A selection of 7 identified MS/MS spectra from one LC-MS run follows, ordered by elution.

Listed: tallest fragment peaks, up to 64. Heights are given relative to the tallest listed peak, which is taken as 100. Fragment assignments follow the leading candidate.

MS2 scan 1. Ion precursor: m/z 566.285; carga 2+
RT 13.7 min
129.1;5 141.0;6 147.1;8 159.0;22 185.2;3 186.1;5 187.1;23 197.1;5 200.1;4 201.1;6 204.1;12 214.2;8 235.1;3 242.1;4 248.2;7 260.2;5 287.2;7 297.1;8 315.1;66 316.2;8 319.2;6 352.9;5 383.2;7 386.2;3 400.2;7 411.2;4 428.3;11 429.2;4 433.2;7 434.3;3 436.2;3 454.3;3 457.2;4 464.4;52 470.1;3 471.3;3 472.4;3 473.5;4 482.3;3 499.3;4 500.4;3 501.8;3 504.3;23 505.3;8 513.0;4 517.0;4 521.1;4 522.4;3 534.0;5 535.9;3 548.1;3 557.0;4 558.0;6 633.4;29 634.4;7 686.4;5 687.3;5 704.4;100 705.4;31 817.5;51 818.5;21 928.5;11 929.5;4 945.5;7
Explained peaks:
  147.1 y1
  248.2 y2
  319.2 y3
  433.2 y4
  504.3 y5
  633.4 y6
  704.4 y7
  817.5 y8
  945.5 y9
  187.1 b2
  315.1 b3
  428.3 b4
  499.3 b5
  686.4 y7-H2O
  928.5 y9-NH3
  464.4 y9-H2O++
  297.1 b3-H2O
  411.2 b4-NH3
  482.3 b5-NH3
  159.0 a2
  287.2 a3
  471.3 a5
  429.2 b4 iso1
  434.3 y4 iso1
  505.3 y5 iso1
  634.4 y6 iso1
  705.4 y7 iso1
  818.5 y8 iso1
  929.5 y9-NH3 iso1
Call: DAQIAEANATK
Confidence: near certain
Runners-up: none
Modifications: none

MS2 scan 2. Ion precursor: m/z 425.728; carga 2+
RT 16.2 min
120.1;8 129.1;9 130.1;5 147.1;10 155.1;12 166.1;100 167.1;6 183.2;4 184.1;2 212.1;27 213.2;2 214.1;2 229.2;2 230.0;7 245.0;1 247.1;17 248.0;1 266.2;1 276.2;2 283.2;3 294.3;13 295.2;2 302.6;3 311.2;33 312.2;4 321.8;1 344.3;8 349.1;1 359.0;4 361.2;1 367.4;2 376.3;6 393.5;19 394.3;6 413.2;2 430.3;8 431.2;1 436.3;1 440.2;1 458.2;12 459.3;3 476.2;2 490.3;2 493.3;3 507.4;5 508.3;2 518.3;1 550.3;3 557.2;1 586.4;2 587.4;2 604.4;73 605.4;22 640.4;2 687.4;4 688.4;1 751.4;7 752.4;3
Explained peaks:
  147.1 y1
  294.3 y2
  507.4 y4
  604.4 y5
  751.4 y6
  247.1 b2
  344.3 b3
  458.2 b4
  129.1 y1-H2O
  276.2 y2-H2O
  587.4 y5-NH3
  229.2 b2-H2O
  687.4 b6-NH3
  430.3 a4
  120.1 Imm-F
  459.3 b4 iso1
  508.3 y4 iso1
  605.4 y5 iso1
  688.4 b6-NH3 iso1
  752.4 y6 iso1
Call: VM[+15.9949]PNVFK
Confidence: near certain
Runners-up: none
Modifications: oxidation on M2

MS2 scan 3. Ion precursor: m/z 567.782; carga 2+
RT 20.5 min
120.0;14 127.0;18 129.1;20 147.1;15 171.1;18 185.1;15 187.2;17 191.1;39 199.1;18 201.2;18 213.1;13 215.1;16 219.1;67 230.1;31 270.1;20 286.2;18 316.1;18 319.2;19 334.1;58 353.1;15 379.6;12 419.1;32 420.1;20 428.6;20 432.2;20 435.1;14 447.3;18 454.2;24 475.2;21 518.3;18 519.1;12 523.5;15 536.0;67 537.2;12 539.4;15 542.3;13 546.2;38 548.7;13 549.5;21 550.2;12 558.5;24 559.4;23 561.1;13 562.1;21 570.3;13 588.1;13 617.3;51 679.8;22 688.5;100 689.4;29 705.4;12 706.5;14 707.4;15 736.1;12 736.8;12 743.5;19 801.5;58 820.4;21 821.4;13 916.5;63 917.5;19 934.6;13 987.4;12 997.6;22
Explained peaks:
  319.2 y3
  432.2 y4
  546.2 y5
  617.3 y6
  688.5 y7
  801.5 y8
  916.5 y9
  987.4 y10
  219.1 b2
  334.1 b3
  447.3 b4
  518.3 b5
  215.1 y2-NH3
  201.2 b2-H2O
  316.1 b3-H2O
  120.0 a1
  191.1 a2
  689.4 y7 iso1
  917.5 y9 iso1
Call: M[+15.9949]ADIAANLSGR
Confidence: near certain
Runners-up: none
Modifications: oxidation on M1

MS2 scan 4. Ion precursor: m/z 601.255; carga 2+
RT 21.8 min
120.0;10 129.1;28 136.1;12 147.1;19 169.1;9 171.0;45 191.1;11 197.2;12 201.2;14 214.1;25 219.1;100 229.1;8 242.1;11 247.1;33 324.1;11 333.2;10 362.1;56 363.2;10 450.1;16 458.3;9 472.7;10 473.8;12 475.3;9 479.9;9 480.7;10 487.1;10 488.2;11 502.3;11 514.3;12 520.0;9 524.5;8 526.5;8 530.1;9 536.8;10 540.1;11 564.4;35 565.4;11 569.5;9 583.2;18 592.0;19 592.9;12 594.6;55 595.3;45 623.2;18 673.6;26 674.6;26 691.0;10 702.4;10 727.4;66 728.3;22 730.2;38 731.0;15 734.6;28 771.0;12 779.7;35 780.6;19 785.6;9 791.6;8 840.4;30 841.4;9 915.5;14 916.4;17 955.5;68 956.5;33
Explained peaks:
  147.1 y1
  363.2 y3
  450.1 y4
  564.4 y5
  727.4 y6
  840.4 y7
  955.5 y8
  247.1 b2
  362.1 b3
  475.3 b4
  129.1 y1-H2O
  229.1 b2-H2O
  219.1 a2
  136.1 Imm-Y
  565.4 y5 iso1
  728.3 y6 iso1
  841.4 y7 iso1
  956.5 y8 iso1
Call: DMDLYNSTDK
Confidence: near certain
Runners-up: none
Modifications: none

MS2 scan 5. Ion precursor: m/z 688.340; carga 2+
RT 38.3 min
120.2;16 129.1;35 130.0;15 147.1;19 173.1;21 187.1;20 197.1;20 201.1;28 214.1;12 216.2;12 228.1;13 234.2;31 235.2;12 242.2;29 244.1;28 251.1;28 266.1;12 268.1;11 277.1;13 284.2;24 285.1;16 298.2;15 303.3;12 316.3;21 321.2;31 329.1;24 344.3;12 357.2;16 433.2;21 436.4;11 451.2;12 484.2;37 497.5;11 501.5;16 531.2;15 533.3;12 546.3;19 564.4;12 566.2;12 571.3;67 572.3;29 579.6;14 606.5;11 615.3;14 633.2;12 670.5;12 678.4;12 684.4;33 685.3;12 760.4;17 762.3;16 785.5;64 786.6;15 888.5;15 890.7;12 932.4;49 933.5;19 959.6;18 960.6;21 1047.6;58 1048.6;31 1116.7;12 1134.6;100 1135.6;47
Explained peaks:
  147.1 y1
  234.2 y2
  321.2 y3
  484.2 y4
  571.3 y5
  684.4 y6
  785.5 y7
  932.4 y8
  1047.6 y9
  1134.6 y10
  129.1 b2
  242.2 b3
  329.1 b4
  216.2 y2-H2O
  214.1 a3
  120.2 Imm-F
  572.3 y5 iso1
  685.3 y6 iso1
  786.6 y7 iso1
  933.5 y8 iso1
  1048.6 y9 iso1
  1135.6 y10 iso1
Call: GALSDFTISYSSK
Confidence: near certain
Runners-up: none
Modifications: none

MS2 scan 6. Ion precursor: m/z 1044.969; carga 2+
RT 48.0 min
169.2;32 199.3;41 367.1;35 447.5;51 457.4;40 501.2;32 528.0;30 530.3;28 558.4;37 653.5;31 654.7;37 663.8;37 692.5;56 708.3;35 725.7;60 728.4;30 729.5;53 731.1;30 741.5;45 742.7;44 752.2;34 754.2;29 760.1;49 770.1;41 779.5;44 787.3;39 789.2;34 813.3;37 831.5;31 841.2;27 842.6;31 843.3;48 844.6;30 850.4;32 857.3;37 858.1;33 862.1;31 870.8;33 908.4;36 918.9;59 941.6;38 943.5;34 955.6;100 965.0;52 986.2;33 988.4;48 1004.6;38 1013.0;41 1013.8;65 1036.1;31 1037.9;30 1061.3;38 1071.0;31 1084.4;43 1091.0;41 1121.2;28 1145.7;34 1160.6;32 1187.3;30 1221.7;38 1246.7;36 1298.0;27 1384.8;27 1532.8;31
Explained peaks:
  367.1 y3
  843.3 y7
  501.2 y9++
  1384.8 y12
  941.6 b9
  1246.7 b12
  731.1 b14++
  787.3 b8-NH3
  530.3 a6
  1036.1 parent-H2O++
Call: DGGNDVFVHFSAITM[+15.9949]DGYK
Confidence: very likely
Runners-up: none
Modifications: oxidation on M15

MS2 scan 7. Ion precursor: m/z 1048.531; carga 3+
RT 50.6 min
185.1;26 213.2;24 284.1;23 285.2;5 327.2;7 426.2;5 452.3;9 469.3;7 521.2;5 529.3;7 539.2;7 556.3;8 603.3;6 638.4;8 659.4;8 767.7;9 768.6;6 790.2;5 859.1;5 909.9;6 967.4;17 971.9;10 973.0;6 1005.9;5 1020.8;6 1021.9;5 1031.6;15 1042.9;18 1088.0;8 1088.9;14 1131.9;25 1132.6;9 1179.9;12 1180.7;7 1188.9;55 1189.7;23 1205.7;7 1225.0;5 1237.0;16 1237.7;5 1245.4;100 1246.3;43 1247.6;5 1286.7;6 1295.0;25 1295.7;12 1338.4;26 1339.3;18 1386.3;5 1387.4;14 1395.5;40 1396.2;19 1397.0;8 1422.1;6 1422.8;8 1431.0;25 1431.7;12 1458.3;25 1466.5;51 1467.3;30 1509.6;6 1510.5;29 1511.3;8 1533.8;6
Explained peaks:
  521.2 y5
  1205.7 y12
  603.3 y12++
  1533.8 y15
  767.7 y15++
  909.9 y18++
  967.4 y19++
  1031.6 y20++
  1088.0 y21++
  1131.9 y22++
  1188.9 y23++
  1245.4 y24++
  1295.0 y25++
  1338.4 y26++
  1395.5 y27++
  1431.0 y28++
  1466.5 y29++
  213.2 b2
  284.1 b3
  469.3 b5
  556.3 b6
  1386.3 y27-H2O++
  452.3 b5-NH3
  539.2 b6-NH3
  638.4 b7-NH3
  185.1 a2
  327.2 a4
  1042.9 parent-H2O+++
Call: IVAANSVINSLENGLDTNIGEGGDRLSTGEK
Confidence: near certain
Runners-up: none
Modifications: none

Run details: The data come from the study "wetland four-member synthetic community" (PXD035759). Recorded for this sample: organism: Ruminiclostridium cellulolyticum + Desulfovibrio vulgaris + Methanospirillum hungatei + Methanosaeta concilii; strain: H10 + Hildenborough + JF-1 + GP6; material: cells (quad-culture cell pellet); medium: modified VM medium with 10 g/L cellulose. The protease here was trypsin. Fragmentation was carried out by HCD, with LTQ Orbitrap Elite as the instrument. Fragments were measured at unit resolution, so match them within 0.5 m/z.